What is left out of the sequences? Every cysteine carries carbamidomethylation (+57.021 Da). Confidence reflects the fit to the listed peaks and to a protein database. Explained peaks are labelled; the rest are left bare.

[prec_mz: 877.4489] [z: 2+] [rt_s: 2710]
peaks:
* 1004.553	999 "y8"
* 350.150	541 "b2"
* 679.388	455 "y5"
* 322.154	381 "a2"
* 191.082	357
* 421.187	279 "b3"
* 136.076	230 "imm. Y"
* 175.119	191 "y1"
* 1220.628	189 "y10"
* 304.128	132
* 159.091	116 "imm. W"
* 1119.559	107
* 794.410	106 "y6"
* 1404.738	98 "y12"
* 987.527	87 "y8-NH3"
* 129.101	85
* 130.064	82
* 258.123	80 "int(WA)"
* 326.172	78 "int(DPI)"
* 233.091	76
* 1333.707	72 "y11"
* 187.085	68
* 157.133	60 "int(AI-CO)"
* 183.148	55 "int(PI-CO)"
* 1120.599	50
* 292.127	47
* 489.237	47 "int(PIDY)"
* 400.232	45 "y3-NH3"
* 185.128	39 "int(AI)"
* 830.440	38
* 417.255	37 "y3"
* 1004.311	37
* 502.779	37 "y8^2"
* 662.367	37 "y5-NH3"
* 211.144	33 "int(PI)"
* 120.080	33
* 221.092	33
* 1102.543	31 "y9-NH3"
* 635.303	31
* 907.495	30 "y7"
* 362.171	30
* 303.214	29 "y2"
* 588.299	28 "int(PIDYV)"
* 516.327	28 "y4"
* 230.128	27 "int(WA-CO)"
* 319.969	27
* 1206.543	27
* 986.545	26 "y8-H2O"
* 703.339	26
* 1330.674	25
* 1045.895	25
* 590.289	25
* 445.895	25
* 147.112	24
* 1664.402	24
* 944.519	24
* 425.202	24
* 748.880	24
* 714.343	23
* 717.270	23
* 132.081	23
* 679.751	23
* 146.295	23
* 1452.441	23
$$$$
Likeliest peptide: YWAITDPIDYVNKR - secure, 99%
Modifications: none; Bond coverage: 11 of 13; Observed mass: 1752.883 Da; Order not fixed by the main ion series: Y1-W2, T5-D6

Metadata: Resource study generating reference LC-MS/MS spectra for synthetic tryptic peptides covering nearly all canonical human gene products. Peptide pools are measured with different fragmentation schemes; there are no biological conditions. Sample details: run type: standard. Peptide fragmentation: HCD. Source: synthetic peptides.